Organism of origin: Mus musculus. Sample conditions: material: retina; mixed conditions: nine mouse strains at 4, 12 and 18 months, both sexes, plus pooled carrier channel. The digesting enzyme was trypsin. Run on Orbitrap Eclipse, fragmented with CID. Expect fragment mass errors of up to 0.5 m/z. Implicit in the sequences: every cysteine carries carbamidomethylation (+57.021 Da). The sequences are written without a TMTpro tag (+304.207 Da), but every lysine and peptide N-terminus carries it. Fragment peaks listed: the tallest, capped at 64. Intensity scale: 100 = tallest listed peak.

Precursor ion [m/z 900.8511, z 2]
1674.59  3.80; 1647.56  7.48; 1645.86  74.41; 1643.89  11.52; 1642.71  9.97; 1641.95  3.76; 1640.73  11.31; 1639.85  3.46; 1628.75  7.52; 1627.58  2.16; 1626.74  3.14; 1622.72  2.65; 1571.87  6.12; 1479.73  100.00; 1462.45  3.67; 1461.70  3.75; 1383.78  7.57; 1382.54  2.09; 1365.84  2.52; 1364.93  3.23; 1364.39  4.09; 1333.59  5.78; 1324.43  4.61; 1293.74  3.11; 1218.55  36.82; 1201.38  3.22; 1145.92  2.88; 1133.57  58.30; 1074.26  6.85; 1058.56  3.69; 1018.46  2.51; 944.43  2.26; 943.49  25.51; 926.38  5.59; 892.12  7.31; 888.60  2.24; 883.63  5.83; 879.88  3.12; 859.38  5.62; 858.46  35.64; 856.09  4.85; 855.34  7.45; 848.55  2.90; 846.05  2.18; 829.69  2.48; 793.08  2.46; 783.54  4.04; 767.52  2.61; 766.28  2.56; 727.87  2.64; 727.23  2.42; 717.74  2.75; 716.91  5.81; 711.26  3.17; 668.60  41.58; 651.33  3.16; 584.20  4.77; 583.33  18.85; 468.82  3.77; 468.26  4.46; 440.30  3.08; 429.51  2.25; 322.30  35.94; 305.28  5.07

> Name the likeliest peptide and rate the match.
{"YDCDCDCADFR": "99%"}

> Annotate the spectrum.
305.28 is y2-NH3, 322.30 is y2, 583.33 is b2, 584.20 is b2 13C, 651.33 is y5-NH3, 668.60 is y5, 783.54 is y6, 858.46 is b4, 859.38 is b4 13C, 892.12 is prec-H2O²⁺, 926.38 is y7-NH3, 943.49 is y7, 944.43 is y7 13C, 1018.46 is b5, 1058.56 is y8, 1133.57 is b6, 1218.55 is y9, 1293.74 is b7, 1333.59 is y10, 1461.70 is b9-H2O, 1479.73 is b9, 1626.74 is b10, 1627.58 is b10 13C

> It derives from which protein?
Gamma-crystallin S (Crygs, O35486), residues 21 to 31.